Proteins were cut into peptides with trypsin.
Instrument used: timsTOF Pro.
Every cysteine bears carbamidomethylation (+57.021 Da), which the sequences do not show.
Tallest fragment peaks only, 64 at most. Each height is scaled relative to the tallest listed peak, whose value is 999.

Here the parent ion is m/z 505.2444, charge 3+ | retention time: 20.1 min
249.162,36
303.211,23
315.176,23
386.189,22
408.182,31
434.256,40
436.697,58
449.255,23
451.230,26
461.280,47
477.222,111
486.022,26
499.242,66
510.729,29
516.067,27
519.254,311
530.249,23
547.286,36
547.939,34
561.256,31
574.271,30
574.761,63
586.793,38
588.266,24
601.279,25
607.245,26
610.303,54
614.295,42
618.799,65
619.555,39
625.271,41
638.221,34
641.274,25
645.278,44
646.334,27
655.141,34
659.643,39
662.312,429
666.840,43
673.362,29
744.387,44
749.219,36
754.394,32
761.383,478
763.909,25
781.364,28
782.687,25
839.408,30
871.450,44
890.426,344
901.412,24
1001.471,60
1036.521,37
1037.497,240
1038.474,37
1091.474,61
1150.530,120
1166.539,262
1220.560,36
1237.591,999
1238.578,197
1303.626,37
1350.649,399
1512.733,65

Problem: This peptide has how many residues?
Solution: A total of 12 residues.

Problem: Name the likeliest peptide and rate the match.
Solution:
#1 YLAEFQ[Deamidated]VDDERK (99%)

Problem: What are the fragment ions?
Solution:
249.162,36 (a2)
303.211,23 (y2)
315.176,23 (none)
386.189,22 (none)
408.182,31 (none)
434.256,40 (none)
436.697,58 (none)
449.255,23 (none)
451.230,26 (none)
461.280,47 (none)
477.222,111 (none)
486.022,26 (none)
499.242,66 (prec-H2O^3)
510.729,29 (none)
516.067,27 (none)
519.254,311 (y8^2)
530.249,23 (none)
547.286,36 (y4)
547.939,34 (none)
561.256,31 (none)
574.271,30 (none)
574.761,63 (y9-H2O^2)
586.793,38 (none)
588.266,24 (none)
601.279,25 (none)
607.245,26 (none)
610.303,54 (none)
614.295,42 (none)
618.799,65 (none)
619.555,39 (none)
625.271,41 (none)
638.221,34 (none)
641.274,25 (none)
645.278,44 (y5-NH3)
646.334,27 (none)
655.141,34 (none)
659.643,39 (none)
662.312,429 (y5)
666.840,43 (none)
673.362,29 (none)
744.387,44 (none)
749.219,36 (none)
754.394,32 (none)
761.383,478 (y6)
763.909,25 (none)
781.364,28 (none)
782.687,25 (none)
839.408,30 (none)
871.450,44 (none)
890.426,344 (y7)
901.412,24 (none)
1001.471,60 (none)
1036.521,37 (none)
1037.497,240 (y8)
1038.474,37 (none)
1091.474,61 (none)
1150.530,120 (none)
1166.539,262 (y9)
1220.560,36 (y10-NH3)
1237.591,999 (y10)
1238.578,197 (none)
1303.626,37 (none)
1350.649,399 (y11)
1512.733,65 (none)

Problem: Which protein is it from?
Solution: 14-3-3 protein (AM587_10008175, W2MRI8), residues 127 to 138; it is shared, with other genes numbering 1.

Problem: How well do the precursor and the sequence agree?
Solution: Calculated m/z: 505.2438; error: +1.1 ppm.

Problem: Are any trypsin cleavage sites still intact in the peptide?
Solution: Count: 1. Location: after R11.